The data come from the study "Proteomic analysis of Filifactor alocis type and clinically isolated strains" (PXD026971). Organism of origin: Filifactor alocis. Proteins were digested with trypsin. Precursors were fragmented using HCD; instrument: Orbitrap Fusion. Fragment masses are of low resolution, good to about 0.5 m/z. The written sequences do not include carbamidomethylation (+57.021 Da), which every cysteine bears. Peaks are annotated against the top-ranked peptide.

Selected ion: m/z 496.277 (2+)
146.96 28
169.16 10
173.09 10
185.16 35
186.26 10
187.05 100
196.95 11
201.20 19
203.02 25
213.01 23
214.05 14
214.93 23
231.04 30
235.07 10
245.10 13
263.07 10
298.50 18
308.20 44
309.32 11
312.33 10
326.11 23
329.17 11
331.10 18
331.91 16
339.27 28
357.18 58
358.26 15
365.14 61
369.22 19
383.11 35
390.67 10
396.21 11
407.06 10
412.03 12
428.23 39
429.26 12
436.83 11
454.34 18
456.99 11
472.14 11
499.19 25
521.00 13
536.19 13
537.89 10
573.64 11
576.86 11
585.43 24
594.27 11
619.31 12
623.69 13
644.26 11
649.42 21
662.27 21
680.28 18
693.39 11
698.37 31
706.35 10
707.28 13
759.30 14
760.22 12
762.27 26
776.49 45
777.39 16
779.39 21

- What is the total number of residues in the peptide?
  Residues: 9.

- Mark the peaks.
  146.96 → y1 +K
649.42 → y5
214.93 → b2 +VD
472.14 → b5 +GAE
698.37 → b7 +II
196.95 → b2-H2O
680.28 → b7-H2O
187.05 → a2

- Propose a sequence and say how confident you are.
  1. VDGAEIIFK, 0.95

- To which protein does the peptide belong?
  SLH domain-containing protein (HMPREF0389_01110, D6GQY2), residues 821 to 829.